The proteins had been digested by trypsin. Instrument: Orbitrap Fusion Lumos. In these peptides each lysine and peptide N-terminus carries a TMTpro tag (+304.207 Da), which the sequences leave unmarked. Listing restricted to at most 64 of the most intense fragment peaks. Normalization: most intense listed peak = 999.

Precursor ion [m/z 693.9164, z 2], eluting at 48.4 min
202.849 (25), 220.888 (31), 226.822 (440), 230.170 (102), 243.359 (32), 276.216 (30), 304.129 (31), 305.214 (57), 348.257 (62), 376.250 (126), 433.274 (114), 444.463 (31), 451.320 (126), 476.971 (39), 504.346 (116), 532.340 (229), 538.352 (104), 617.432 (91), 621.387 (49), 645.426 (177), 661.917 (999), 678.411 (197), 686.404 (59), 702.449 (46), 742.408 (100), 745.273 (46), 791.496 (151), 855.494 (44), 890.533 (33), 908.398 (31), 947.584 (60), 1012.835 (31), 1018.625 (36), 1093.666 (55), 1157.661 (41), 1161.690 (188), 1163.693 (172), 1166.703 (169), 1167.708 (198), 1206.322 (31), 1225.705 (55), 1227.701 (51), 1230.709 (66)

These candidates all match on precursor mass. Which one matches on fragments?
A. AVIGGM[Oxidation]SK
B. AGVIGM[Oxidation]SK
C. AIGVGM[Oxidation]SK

Answer: B

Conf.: very strong
Ions assigned: y1 at 451.320 | y2 at 538.352 | y4 at 742.408 | y5 at 855.494 | b1 at 376.250 | b2 at 433.274 | b3 at 532.340 | b4 at 645.426 | b5 at 702.449 | y3-CH4SO at 621.387 | y4-CH4SO at 678.411 | y5-CH4SO at 791.496 | y7-CH4SO at 947.584 | a1 at 348.257 | a3 at 504.346 | a4 at 617.432 | precursor-CH4SO++ at 661.917 | intact tag at 305.214